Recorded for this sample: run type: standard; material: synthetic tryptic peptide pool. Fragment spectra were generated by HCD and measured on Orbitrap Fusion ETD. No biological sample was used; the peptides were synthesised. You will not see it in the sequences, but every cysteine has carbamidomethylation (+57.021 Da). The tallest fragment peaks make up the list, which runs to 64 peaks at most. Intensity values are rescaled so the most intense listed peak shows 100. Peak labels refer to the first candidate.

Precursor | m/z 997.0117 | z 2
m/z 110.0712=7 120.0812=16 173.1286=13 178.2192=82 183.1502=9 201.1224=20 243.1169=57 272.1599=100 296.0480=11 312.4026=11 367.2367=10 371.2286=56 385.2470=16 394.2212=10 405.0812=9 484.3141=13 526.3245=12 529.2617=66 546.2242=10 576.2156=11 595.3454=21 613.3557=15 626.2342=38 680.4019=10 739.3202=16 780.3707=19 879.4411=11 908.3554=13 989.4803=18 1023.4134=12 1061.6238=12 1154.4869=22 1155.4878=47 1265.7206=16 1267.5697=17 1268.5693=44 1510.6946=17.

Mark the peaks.
110.0712 is immonium H, 173.1286 is a2, 201.1224 is b2, 272.1599 is b3, 371.2286 is b4, 484.3141 is b5, 529.2617 is y5, 595.3454 is b6-H2O, 613.3557 is b6, 780.3707 is y7, 879.4411 is y8, 1154.4869 is y10, 1267.5697 is y11

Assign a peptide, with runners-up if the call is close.
SIAVLELICDVHNPGQDL (99%)

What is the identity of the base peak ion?
m/z 272.1599 represents b3, namely the first 3 residues (SIA), charge 1+.

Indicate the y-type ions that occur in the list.
y5, y7, y8, y10 and y11.

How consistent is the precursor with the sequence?
The error is +5.1 ppm, given a calculated m/z of 997.0066.